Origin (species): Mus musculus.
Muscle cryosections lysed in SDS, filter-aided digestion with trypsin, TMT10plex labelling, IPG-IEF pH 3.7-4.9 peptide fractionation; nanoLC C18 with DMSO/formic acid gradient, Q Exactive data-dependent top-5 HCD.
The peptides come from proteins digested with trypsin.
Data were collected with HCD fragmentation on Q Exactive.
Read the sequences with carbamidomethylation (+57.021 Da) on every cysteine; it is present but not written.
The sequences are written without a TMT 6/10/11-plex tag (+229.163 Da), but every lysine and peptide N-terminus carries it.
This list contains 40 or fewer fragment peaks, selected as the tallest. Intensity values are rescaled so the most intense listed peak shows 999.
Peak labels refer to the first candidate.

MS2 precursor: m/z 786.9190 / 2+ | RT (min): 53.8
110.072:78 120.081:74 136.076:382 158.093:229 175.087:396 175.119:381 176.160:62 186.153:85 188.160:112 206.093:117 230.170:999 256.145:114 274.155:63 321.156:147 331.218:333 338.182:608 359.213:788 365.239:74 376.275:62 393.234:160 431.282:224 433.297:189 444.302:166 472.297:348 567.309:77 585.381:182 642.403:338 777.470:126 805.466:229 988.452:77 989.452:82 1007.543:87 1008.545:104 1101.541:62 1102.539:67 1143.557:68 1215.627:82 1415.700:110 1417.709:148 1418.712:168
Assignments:
175.119 → y1
338.182 → y2
988.452 → y7
1101.541 → y8
359.213 → b1
472.297 → b2
585.381 → b3
642.403 → b4
805.466 → b5
1007.543 → b6
158.093 → y1-NH3
321.156 → y2-NH3
331.218 → a1
444.302 → a2
777.470 → a5
136.076 → immonium Y
230.170 → whole tag
989.452 → y7 M+1
1008.545 → b6 M+1
1102.539 → y8 M+1
Assignment: EILGYW(+15.99)VEYR
Est. probability: 90%
PTMs: oxidation on W6
Formula: C72[13C]4H110N15[15N]O20
Precursor error: +3.0 ppm
Bond coverage: 8 of 9
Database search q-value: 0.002
Taxon: Mus musculus
Precursor neutral mass: 1571.823 Da
Order not fixed by the main ion series: V7-E8